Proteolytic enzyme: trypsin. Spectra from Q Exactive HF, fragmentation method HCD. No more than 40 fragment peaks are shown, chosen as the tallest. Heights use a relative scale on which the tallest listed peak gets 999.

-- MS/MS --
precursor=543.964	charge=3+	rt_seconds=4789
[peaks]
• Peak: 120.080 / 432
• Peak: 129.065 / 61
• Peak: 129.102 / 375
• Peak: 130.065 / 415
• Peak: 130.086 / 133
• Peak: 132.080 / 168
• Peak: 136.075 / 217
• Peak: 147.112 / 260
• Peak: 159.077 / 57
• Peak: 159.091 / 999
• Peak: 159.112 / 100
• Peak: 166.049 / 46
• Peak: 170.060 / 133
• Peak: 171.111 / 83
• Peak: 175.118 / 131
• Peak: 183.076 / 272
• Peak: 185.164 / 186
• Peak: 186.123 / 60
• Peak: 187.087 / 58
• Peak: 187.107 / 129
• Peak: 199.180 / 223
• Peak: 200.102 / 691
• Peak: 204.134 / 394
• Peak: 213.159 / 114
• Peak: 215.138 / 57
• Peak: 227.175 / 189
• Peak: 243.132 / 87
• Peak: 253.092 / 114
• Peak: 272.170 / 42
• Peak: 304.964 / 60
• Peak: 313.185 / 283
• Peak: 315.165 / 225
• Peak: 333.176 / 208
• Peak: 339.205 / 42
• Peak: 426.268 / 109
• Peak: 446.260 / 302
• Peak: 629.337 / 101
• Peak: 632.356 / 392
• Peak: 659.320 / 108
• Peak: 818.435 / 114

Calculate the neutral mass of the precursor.
M = (m/z − 1.00728) × 3 = 1628.870 Da.

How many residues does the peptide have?
The peptide has 15 residues.

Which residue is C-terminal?
K (lysine).

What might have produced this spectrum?
AQILVADTWSVLEGK, firm

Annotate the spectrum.
147.112,y1+ +K
204.134,y2+ +G
333.176,y3+ +E
446.260,y4+ +L
632.356,y6+ +SV
818.435,y7+ +W
200.102,b2+ +AQ
313.185,b3+ +I
426.268,b4+ +L
129.102,y1-H2O+
130.086,y1-NH3+
186.123,y2-H2O+
187.107,y2-NH3+
315.165,y3-H2O+
183.076,b2-NH3+
171.111,internal VA
185.164,internal LV-CO
199.180,internal IL-CO
213.159,internal LV
215.138,internal LE-CO
227.175,internal IL
243.132,internal LE
159.091,immonium W

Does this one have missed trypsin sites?
No missed sites.

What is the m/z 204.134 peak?
Ion y2+ is the peak at m/z 204.134: the last 2 residues (GK), charge 1+.

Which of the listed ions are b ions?
b2, b3 and b4.